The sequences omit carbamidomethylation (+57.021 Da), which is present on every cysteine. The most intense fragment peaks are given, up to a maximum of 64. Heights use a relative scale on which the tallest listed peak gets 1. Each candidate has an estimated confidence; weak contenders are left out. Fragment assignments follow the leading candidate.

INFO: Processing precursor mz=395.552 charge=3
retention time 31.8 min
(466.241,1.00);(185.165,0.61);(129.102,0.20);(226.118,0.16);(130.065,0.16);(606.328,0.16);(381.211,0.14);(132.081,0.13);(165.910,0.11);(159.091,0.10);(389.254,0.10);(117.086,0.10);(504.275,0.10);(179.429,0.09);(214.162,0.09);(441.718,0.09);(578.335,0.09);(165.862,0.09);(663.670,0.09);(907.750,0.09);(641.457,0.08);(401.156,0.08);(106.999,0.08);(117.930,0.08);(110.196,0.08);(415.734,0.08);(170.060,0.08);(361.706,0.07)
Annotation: y3 381.21, y5 606.33, b4 466.24, y1-H2O 129.10
Candidates:
1) RPPDLPQYAK, highly likely, 90%
Modified residues: none
Chemical formula: C54H85N15O15
Matched intensity: 35%
Bond coverage: 3 of 9
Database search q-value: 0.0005
Protein match: Type 1 glutamine amidotransferase (PV946_18575, A0AAP3YIB3)
Position in protein: 156-165
Protein's organism: Bacillus amyloliquefaciens

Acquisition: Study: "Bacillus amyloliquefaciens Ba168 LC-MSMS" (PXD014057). Organism of origin: Bacillus amyloliquefaciens. Experimental condition: strain: Ba168 (CGMCC 6462); material: culture supernatant proteins; medium: inorganic nitrogen medium (glucose, ammonium sulfate); time: 72 h; extract: ammonium sulfate precipitate, tryptic digest. The digesting enzyme was trypsin. The instrument was Q Exactive.